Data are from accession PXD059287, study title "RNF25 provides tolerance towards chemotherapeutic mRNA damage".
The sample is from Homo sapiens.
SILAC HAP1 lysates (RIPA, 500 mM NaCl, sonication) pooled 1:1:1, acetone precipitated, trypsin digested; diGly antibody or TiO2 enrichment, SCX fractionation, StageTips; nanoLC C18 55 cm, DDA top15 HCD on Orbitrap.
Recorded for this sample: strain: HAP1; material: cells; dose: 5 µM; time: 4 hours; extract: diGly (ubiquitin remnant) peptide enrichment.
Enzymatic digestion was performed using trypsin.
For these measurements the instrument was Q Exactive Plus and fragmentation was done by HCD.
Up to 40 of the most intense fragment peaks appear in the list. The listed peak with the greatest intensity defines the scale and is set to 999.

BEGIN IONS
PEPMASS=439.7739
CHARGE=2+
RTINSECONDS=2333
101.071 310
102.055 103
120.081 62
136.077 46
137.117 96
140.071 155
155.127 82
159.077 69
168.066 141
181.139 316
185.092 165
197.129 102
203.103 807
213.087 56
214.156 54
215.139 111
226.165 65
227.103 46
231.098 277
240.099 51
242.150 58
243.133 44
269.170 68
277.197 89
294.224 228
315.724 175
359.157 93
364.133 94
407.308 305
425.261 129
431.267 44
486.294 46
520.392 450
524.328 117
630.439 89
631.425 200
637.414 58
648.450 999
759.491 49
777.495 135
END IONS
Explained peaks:
101.071: Imm-Q
102.055: Imm-E
181.139: y1
203.103: a2
213.087: b2-H2O
214.156: internal QL-CO
231.098: b2
242.150: internal QL
277.197: y2-NH3
294.224: y2
359.157: b3
407.308: y3
520.392: y4
631.425: y5-NH3
648.450: y5
777.495: y6
Best match: TEQLIIR[Label:13C(6)]
Conf.: 99%
Other candidates: none
Mods: a heavy SILAC label on R7; Bonds covered: 6 of 6; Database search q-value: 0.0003; Source protein: NPC intracellular cholesterol transporter 1 (NPC1, O15118); Position in protein: 405-411; Organism: Homo sapiens; Neutral mass: 877.533 Da; Residues the ladder does not order: none